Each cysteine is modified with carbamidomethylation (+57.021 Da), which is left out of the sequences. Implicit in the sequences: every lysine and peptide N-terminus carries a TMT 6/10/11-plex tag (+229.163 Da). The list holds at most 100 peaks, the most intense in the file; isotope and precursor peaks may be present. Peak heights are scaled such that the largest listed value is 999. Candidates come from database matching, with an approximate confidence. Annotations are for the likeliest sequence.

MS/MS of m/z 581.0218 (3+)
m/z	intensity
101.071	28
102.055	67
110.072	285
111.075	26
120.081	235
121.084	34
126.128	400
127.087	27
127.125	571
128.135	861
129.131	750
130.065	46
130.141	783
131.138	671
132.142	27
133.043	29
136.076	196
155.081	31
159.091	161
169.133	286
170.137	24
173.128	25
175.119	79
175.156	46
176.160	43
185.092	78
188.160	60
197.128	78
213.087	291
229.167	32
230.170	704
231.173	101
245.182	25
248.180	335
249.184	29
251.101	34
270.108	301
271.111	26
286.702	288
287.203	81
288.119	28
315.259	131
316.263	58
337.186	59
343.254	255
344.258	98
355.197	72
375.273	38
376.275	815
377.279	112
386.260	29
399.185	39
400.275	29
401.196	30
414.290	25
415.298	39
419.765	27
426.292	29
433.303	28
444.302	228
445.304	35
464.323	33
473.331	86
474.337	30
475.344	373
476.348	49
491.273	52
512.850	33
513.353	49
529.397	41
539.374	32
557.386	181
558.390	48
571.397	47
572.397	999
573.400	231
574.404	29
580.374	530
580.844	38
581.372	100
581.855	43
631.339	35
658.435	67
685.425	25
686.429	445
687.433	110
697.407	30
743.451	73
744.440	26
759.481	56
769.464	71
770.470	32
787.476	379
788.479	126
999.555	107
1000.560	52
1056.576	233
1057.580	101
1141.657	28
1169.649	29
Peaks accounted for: 376.275 is y1, 475.344 is y2, 572.397 is y3, 286.702 is y3^2, 343.254 is b1, 444.302 is b2, 557.386 is b3, 686.429 is b4, 787.476 is b5, 999.555 is b7, 1056.576 is b8, 426.292 is b2-18, 539.374 is b3-18, 769.464 is b5-18, 315.259 is a1, 658.435 is a4, 759.481 is a5, 169.133 is int(PV-28), 185.092 is int(PD-28), 197.128 is int(PV), 213.087 is int(PD), 270.108 is int(PDG), 102.055 is immonium E, 230.170 is intact tag, 126.128 is tag reporter, 127.125 is tag reporter, 128.135 is tag reporter, 129.131 is tag reporter, 130.141 is tag reporter, 131.138 is tag reporter, 132.142 is tag reporter+i, 170.137 is int(PV-28)+i, 231.173 is intact tag+i, 271.111 is int(PDG)+i, 287.203 is y3^2+i, 316.263 is a1+i, 344.258 is b1+i, 377.279 is y1+i, 445.304 is b2+i, 476.348 is y2+i, 558.390 is b3+i, 573.400 is y3+i, 574.404 is y3+2i, 687.433 is b4+i, 770.470 is b5-18+i, 788.479 is b5+i, 1000.560 is b7+i, 1057.580 is b8+i
Potential peptides:
* ITIETPDGIPVK [0.99]
Mods: only the fixed ones
Theoretical neutral mass: 1740.0439 Da
Error: -0.2 ppm
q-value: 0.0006
Protein match: Complement C3 (C3, Q2UVX4)
Termini: one end was not made by the enzyme
Order not shown by the fragments: P6-D7

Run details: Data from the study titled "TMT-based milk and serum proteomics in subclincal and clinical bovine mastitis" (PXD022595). Taxonomy: Bos taurus. The sample: material: serum. The proteins had been digested by trypsin. The spectra were recorded on Q Exactive.